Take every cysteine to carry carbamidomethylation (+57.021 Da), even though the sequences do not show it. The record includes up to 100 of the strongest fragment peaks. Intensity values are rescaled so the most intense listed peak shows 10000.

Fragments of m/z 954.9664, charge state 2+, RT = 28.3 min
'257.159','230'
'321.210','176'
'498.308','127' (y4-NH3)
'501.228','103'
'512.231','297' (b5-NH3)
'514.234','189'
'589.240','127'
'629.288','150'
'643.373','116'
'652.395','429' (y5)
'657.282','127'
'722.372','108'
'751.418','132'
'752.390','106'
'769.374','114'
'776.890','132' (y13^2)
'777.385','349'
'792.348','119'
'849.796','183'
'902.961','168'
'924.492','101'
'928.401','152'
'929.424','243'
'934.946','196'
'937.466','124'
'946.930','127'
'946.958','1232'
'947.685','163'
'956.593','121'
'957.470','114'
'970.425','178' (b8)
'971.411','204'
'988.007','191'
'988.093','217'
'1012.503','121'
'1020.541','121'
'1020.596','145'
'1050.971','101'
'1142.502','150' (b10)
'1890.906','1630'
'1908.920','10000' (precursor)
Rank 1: QLDATYYDTADHALRR (90%)
Mods: none
Precursor error: +3.0 ppm
Intensity explained: 59%
Cleavages seen: 4 of 15
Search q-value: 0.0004
Protein's organism: Caulobacter vibrioides
Order not shown by the fragments: Q1-D3, A4-D8, T9-A10, H12-R16

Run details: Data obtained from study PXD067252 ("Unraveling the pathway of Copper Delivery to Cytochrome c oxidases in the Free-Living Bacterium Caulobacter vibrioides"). The sample material stems from Caulobacter vibrioides NA1000. Experimental condition: strain: NA1000; material: whole cells. Digestion was done with trypsin. Measurements were performed with timsTOF Pro as the instrument.